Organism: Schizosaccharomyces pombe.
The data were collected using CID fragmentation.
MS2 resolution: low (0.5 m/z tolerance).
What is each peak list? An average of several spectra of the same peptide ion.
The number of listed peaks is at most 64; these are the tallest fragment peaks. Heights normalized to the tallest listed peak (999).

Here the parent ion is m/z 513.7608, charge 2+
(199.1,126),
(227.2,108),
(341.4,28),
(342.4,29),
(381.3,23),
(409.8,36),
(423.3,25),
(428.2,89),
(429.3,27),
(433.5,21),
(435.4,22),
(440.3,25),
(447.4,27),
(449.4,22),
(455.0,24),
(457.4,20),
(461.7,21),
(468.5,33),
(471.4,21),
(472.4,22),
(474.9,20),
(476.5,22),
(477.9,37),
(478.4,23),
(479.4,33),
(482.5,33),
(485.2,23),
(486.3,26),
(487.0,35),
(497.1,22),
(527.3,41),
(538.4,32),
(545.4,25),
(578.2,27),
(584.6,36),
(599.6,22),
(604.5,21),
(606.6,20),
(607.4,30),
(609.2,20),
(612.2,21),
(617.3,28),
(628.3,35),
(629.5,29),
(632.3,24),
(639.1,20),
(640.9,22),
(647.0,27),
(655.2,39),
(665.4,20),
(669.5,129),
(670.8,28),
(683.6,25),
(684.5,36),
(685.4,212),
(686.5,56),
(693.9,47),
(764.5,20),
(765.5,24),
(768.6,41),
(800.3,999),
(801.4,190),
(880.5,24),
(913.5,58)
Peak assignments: 199.1: a2, 227.2: b2, 342.4: b3, 423.3: y3, 471.4: b4-H2O, 538.4: y4, 604.5: b5, 685.4: y5, 686.5: y5 13C, 800.3: y6, 801.4: y6 13C, 880.5: b7, 913.5: y7
Call: LLDFDFEK (prob. 0.99)
Monoisotopic mass: 1025.5070 Da; Backbone bonds with an ion: 6 of 7